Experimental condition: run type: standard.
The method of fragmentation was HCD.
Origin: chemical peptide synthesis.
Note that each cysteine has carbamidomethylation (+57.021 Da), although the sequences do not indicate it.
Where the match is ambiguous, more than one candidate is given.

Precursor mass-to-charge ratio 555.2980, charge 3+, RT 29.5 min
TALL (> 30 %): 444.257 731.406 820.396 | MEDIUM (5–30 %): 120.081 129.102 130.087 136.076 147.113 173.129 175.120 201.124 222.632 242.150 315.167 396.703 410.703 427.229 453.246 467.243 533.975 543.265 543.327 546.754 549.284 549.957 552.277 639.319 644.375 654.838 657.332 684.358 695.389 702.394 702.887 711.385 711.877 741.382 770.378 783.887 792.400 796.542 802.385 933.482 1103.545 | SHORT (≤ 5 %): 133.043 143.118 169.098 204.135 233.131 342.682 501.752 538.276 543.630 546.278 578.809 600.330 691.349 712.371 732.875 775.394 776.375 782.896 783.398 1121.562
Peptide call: ELRNGSYLSTVPTAR [0.99]
Modifications: none | Matched intensity: 56% | Measured neutral mass: 1662.872 Da | Residues the ladder does not order: E1-L2, R3-S6, P12-A14
Peak labels:
y1 175.12
y4 444.26
y4(2+) 222.63
y5 543.33
y6 644.38
y7 731.41
y13(2+) 711.39
b6 657.33
b7 820.40
b7(2+) 410.70
b8 933.48
b8(2+) 467.24
b10 1121.56
y4-17 427.23
b6-18 639.32
b7-18 802.39
b9-18(2+) 501.75
b10-18 1103.55
b10-18(2+) 552.28
a7 792.40
internal-LS-28 173.13
internal-LS 201.12
immonium Y 136.08